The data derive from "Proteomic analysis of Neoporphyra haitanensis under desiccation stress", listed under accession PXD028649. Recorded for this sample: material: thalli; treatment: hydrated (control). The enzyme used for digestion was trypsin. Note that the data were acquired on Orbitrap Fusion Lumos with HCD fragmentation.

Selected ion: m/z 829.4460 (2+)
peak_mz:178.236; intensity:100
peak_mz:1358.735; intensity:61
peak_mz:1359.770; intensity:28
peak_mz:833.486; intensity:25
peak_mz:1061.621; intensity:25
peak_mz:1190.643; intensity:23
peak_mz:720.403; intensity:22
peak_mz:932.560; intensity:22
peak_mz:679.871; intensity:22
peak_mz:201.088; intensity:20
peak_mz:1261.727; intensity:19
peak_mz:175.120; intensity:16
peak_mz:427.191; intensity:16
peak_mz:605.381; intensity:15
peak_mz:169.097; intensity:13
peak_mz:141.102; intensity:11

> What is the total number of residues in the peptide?
15 residues long.

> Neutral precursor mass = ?
(m/z − 1.00728) × 2 = 1656.877 Da.

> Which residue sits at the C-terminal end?
Residue: arginine (R).

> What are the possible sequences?
#1 EAVPAEEVIDFGLLR (confidence 0.99)

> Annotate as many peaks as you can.
y1+ 175.120
y5+ 605.381
y6+ 720.403
y7+ 833.486
y8+ 932.560
y10+ 1190.643
y12+ 1358.735
y12++ 679.871
b2+ 201.088
PA-CO internal 141.102
PA internal 169.097